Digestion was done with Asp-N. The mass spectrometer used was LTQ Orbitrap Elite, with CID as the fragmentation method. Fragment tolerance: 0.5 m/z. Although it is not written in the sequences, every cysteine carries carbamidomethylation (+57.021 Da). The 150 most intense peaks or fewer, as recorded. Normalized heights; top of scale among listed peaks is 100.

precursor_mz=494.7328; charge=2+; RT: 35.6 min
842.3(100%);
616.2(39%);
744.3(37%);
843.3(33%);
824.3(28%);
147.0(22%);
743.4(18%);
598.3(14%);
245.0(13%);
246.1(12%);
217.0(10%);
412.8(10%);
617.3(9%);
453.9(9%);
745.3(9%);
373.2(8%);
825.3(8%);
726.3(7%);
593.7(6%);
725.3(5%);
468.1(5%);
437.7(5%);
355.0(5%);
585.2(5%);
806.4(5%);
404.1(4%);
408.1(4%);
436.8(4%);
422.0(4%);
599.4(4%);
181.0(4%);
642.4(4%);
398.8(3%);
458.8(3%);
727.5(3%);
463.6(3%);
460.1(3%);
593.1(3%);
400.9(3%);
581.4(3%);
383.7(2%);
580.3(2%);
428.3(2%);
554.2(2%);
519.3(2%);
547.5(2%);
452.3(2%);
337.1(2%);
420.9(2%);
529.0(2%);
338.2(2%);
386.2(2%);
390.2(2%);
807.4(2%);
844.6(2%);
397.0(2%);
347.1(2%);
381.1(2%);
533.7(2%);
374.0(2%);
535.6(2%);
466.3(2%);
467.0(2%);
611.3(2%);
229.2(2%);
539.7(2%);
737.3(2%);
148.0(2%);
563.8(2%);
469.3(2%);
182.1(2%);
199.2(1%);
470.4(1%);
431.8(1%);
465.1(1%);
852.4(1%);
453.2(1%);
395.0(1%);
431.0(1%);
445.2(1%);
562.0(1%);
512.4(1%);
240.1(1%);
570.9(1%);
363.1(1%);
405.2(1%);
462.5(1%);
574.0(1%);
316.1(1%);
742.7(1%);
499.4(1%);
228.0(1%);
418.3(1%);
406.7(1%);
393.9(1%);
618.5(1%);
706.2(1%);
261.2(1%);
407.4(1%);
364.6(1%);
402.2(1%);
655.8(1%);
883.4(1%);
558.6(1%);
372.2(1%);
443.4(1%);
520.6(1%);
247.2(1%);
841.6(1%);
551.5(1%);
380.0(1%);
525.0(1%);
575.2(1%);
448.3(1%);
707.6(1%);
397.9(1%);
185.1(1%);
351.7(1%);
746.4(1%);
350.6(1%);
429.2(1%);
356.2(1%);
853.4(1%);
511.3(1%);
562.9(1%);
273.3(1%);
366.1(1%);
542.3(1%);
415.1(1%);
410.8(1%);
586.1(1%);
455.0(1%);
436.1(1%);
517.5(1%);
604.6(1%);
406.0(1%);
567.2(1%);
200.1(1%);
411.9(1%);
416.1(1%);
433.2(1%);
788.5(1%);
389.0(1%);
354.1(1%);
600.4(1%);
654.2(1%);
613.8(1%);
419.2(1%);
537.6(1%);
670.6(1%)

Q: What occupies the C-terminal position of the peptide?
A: Glutamine (Q).

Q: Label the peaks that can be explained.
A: [(147.0, "y1"), (217.0, "a2"), (245.0, "b2"), (246.1, "y2"), (355.0, "b3-H2O"), (356.2, "b3-H2O iso1"), (373.2, "b3"), (374.0, "b3 iso1"), (386.2, "y4-H2O"), (404.1, "y4"), (405.2, "y4 iso1"), (412.8, "b8-H2O²⁺"), (585.2, "b5"), (586.1, "b5 iso1"), (598.3, "y6-H2O"), (599.4, "y6-H2O iso1"), (616.2, "y6"), (617.3, "y6 iso1"), (725.3, "b7-H2O"), (743.4, "b7"), (744.3, "y7"), (745.3, "y7 iso1"), (824.3, "b8-H2O"), (842.3, "b8"), (843.3, "b8 iso1")]

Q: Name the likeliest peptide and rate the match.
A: DEKPDGTVQ, secure